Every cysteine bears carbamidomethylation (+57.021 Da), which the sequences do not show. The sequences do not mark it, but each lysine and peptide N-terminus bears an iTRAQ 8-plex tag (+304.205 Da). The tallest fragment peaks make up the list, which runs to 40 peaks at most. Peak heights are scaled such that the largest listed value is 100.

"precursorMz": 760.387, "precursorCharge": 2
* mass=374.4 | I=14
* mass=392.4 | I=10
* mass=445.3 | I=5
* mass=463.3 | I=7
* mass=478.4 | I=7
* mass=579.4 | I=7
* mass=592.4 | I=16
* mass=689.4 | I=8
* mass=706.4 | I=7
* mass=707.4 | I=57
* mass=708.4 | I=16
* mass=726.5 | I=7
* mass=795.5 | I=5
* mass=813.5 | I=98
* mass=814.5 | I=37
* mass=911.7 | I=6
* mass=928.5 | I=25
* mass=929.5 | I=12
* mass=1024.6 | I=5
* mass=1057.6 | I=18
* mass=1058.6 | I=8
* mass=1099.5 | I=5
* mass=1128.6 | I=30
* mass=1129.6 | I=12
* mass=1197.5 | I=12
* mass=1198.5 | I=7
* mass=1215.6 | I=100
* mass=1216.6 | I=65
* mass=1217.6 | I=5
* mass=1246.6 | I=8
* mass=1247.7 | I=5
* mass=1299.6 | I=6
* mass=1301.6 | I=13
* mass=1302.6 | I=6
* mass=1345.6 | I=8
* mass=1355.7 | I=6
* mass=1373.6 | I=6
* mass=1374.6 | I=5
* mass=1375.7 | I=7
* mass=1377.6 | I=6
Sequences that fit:
  SAEDSFTGFVR (confident)
Molecular formula: C60[13C]7H102N17[15N]O22
Calculated mass: 1518.7621 Da
Cleavages seen: 10 of 10
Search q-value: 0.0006
Precursor neutral mass: 1518.759 Da
Assignments: {"392.4": "b1", "445.3": "b2-H2O", "463.3": "b2", "478.4": "y4", "579.4": "y5", "592.4": "b3", "689.4": "b4-H2O", "707.4": "b4", "726.5": "y6", "795.5": "y7-H2O", "813.5": "y7", "814.5": "y7 13C", "928.5": "y8", "929.5": "y8 13C", "1024.6": "b7-H2O", "1057.6": "y9", "1058.6": "y9 13C", "1099.5": "b8", "1128.6": "y10", "1129.6": "y10 13C", "1246.6": "b9", "1247.7": "b9 13C", "1345.6": "b10"}

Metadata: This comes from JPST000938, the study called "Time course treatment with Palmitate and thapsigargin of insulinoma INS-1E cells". Sample origin: Rattus rattus. Recorded for this sample: material: INS-1E insulinoma cells; strain: INS-1E. Protease for the digest: trypsin. MS/MS on LTQ Orbitrap Velos, fragmentation by CID. Fragment masses are of low resolution, good to about 0.5 m/z.